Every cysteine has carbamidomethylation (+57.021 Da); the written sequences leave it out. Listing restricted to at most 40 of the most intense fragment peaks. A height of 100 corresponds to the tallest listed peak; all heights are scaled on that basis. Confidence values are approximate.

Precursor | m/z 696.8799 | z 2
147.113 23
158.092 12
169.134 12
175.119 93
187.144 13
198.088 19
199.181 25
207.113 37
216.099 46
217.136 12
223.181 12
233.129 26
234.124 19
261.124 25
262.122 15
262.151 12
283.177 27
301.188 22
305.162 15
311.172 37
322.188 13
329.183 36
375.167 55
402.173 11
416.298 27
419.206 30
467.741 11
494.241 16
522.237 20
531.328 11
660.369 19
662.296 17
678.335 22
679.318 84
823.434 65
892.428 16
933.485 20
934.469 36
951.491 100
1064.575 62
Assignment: GGTLIQYEDKLR
Est. probability: 99%
Alternative assignments: none close
Molecular formula: C61H101N17O20
Theoretical neutral mass: 1391.7409 Da
Share of listed intensity explained: 53%
Cleavages seen: 8 of 11
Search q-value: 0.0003
Neutral mass: 1391.745 Da
Residues whose order the peaks leave open: G1-T3, K10-L11
Assignments:
158.092: y1-NH3
175.119: y1
198.088: b3-H2O
216.099: b3
301.188: a4
311.172: b4-H2O
329.183: b4
416.298: y3
467.741: y7-NH3++
531.328: y4
660.369: y5
823.434: y6
933.485: y7-H2O
934.469: y7-NH3
951.491: y7
1064.575: y8

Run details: Source species: Bombyx mori. Experimental condition: material: whole animal; time: pupa, day 3 post-pupation; stage: pupa. Proteins were proteolysed with trypsin. Instrument: Orbitrap Exploris 480; fragmentation: HCD.